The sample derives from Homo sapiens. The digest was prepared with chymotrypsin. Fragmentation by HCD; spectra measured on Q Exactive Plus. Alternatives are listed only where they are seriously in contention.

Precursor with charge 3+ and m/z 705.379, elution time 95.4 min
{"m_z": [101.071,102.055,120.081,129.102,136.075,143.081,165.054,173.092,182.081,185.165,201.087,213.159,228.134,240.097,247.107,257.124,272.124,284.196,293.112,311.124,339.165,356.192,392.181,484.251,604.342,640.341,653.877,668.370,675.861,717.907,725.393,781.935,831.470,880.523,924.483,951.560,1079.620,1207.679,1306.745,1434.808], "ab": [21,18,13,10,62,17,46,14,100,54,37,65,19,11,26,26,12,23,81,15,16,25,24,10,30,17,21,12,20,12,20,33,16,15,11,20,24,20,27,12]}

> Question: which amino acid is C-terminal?
Tyrosine, written Y.

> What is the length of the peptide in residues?
The peptide is 19 residues long.

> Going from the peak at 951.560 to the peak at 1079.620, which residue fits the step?
A residue mass of 128.059, that of glutamine (Q), matches the observed gap of 128.060.

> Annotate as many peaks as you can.
- 182.08: y1 +Y
- 311.12: y2 +E
- 213.16: b2 +VL
- 284.20: b3 +A
- 880.52: b8
- 951.56: b9 +A
- 1079.62: b10 +Q
- 1207.68: b11 +Q
- 604.34: b11^2
- 1306.75: b12 +V
- 653.88: b12^2
- 1434.81: b13 +Q
- 717.91: b13^2
- 781.94: b14^2 +Q
- 831.47: b15^2 +V
- 293.11: y2-18
- 185.17: a2
- 143.08: internal AA
- 173.09: internal AE-28
- 201.09: internal AE
- 228.13: internal QV
- 257.12: internal QQ
- 272.12: internal AAE
- 356.19: internal QQV
- 484.25: internal PTRE
- 668.37: internal PTRELA
- 101.07: immonium Q
- 102.06: immonium E
- 136.08: immonium Y

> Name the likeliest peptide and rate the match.
VLAPTRELAQQVQQVAAEY (99%)

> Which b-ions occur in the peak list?
b2, b3, b8, b9, b10, b11, b12, b13, b14 and b15.

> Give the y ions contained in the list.
y1 and y2.